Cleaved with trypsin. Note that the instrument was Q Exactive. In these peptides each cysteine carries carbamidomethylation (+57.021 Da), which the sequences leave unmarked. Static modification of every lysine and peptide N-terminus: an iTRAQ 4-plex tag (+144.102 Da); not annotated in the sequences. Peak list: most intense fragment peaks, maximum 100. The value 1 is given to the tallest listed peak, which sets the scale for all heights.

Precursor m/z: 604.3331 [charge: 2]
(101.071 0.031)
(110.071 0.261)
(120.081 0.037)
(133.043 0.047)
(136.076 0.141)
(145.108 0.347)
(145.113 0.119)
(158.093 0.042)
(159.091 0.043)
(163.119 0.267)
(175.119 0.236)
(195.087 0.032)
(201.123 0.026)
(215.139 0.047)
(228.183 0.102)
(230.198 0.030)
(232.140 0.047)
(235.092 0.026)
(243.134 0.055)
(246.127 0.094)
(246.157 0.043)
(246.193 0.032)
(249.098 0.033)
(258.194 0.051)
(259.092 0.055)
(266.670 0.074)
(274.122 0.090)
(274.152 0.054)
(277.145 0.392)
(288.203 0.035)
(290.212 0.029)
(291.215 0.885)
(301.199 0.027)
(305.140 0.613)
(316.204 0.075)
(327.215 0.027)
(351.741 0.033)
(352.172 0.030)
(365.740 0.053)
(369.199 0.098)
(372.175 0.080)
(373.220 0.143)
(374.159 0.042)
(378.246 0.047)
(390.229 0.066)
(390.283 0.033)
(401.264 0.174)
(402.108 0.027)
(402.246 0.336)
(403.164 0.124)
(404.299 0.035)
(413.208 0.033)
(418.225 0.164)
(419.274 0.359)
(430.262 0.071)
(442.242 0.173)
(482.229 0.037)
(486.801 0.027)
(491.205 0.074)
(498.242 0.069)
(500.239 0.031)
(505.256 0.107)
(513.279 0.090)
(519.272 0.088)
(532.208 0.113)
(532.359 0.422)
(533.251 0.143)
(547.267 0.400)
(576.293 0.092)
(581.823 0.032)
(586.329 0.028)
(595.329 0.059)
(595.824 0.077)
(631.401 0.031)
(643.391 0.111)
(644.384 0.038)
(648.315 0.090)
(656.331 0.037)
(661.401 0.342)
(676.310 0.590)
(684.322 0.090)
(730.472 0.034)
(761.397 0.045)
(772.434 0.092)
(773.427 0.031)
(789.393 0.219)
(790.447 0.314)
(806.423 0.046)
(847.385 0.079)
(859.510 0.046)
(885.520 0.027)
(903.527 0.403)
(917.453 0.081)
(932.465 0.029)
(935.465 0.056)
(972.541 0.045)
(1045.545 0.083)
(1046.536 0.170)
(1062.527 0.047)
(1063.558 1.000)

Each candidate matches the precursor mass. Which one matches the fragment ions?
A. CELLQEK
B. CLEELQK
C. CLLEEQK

Candidate B. Matched b and y ions stand at 6 for A, 12 for B and 8 for C.

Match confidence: 99%
Peaks accounted for: 101.071 immonium Q | 133.043 immonium C(cam) | 145.108 cleaved tag | 215.139 int(LE-CO) | 243.134 int(LE) | 259.092 int(EE) | 277.145 a1 | 291.215 y1 | 305.140 b1 | 372.175 int(LEE) | 390.229 a2 | 401.264 y2-H2O | 402.246 y2-NH3 | 418.225 b2 | 419.274 y2 | 500.239 int(EELQ) | 519.272 a3 | 532.359 y3 | 547.267 b3 | 595.329 prec-H2O^2 | 595.824 prec-NH3^2 | 643.391 y4-H2O | 648.315 a4 | 661.401 y4 | 676.310 b4 | 761.397 a5 | 772.434 y5-H2O | 789.393 b5 | 790.447 y5 | 885.520 y6-H2O | 903.527 y6 | 917.453 b6